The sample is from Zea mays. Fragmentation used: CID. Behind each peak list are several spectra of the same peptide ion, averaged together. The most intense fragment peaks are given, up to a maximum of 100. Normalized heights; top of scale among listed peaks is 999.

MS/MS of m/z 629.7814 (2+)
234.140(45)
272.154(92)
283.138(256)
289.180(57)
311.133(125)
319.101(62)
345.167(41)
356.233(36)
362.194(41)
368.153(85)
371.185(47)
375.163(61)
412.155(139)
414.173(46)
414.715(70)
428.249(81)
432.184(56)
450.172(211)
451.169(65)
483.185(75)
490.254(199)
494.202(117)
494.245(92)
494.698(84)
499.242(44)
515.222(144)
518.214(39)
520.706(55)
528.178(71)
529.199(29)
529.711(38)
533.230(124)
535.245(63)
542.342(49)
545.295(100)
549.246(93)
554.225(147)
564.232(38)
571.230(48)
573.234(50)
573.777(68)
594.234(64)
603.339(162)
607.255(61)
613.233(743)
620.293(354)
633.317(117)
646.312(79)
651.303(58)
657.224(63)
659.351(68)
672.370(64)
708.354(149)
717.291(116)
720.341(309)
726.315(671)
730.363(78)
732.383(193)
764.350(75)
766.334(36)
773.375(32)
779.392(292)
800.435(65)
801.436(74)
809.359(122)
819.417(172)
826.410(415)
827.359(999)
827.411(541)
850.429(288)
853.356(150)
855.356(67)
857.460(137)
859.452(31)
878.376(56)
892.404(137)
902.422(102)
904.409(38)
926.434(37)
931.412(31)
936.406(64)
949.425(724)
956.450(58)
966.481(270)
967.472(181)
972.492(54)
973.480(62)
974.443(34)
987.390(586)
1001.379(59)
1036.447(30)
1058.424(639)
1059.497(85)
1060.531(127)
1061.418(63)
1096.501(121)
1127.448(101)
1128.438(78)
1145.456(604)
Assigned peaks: 272.15 = b(3), 319.10 = SAC[Carbamidomethyl] internal, 375.16 = C[Carbamidomethyl]TL internal, 432.18 = b(4), 450.17 = y(3), 451.17 = y(3) isotope, 494.20 = y(7)++, 494.70 = y(7)++ isotope, 515.22 = b(5)-H2O, 520.71 = y(8)-H2O++, 529.71 = y(8)++, 533.23 = b(5), 564.23 = y(9)-H2O++, 573.23 = y(9)++, 613.23 = y(4), 646.31 = b(6), 726.32 = y(5), 827.36 = y(6), 987.39 = y(7), 1058.42 = y(8), 1127.45 = y(9)-H2O, 1128.44 = y(9)-NH3, 1145.46 = y(9)
Proposed peptides:
1) ISAC[Carbamidomethyl]TLYC[Carbamidomethyl]DR (99%)
Chemical formula: C51H83N15O18S2
Calculated monoisotopic mass: 1257.5482 Da
Share of listed intensity explained: 39%
Residues whose order the peaks leave open: C8-R10